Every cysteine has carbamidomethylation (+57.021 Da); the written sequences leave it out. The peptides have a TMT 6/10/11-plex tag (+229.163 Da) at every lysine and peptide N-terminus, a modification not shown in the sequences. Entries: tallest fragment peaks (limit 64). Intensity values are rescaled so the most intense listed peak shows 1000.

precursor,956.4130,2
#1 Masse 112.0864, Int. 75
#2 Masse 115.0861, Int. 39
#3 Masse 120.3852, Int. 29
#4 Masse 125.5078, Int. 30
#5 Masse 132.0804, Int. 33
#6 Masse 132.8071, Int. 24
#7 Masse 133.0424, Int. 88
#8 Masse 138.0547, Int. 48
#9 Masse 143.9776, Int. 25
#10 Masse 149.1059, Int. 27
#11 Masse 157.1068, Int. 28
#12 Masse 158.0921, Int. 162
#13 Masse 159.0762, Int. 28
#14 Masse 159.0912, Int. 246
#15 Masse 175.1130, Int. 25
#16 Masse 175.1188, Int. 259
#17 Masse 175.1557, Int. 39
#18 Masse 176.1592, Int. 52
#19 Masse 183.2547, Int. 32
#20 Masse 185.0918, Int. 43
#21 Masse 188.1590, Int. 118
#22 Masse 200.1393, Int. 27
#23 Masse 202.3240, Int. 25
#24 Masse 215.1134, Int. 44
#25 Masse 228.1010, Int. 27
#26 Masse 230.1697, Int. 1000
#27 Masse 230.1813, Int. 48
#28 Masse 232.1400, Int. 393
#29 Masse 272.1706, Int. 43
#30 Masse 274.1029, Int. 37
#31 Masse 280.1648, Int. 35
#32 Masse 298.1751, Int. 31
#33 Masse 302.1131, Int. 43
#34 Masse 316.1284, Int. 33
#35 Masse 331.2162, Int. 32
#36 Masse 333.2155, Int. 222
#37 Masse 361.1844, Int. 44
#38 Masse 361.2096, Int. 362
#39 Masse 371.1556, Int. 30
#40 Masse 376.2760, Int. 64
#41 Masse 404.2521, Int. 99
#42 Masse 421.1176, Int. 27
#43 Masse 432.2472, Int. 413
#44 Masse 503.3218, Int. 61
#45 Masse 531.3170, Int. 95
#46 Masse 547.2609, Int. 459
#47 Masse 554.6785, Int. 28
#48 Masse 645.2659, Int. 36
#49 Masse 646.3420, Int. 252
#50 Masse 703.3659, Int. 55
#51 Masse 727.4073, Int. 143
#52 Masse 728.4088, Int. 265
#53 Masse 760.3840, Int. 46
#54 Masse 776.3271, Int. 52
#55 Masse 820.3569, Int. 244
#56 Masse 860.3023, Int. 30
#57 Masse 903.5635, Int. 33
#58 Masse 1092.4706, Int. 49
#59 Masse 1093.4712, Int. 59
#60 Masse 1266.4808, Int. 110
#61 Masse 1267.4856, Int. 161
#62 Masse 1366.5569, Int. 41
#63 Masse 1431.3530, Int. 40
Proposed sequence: MAVDGGCGDTGDWEGR - 0.99
Mods: only the fixed ones; Formula: C74[13C]4H119N22[15N]O29S2; Error: +1.3 ppm; Share of listed intensity explained: 77%; From protein: NEDD8-activating enzyme E1 catalytic subunit (UBA3, Q8TBC4); Position in protein: 22-37; Organism: Homo sapiens; Residues the ladder does not order: C7-D9, T10-D12
Labelled peaks: 175.1188 y1 | 232.1400 y2 | 361.1844 y3 | 547.2609 y4 | 820.3569 y7 | 1266.4808 y12 | 361.2096 b1 | 432.2472 b2 | 531.3170 b3 | 646.3420 b4 | 703.3659 b5 | 760.3840 b6 | 1092.4706 b9 | 157.1068 y1-H2O | 158.0921 y1-NH3 | 215.1134 y2-NH3 | 645.2659 y5-NH3 | 333.2155 a1 | 404.2521 a2 | 503.3218 a3 | 159.0762 internal TG | 274.1029 internal GDT | 302.1131 internal DW | 316.1284 internal WE | 112.0864 R-NH3 immonium | 133.0424 C(cam) immonium | 159.0912 W immonium | 230.1697 whole tag | 1093.4712 b9 isotope | 1267.4856 y12 isotope

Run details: Species sampled: Homo sapiens. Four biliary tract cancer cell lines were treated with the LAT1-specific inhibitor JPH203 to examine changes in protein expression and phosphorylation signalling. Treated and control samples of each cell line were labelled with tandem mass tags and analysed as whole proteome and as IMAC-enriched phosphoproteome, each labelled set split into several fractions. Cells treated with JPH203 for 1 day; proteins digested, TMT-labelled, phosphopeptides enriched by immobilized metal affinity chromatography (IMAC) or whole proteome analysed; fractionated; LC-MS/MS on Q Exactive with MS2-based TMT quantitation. Sample conditions: strain: KKU-213; material: biliary tract cancer cells; extract: whole proteome. The protease here was trypsin. MS/MS acquired on Q Exactive.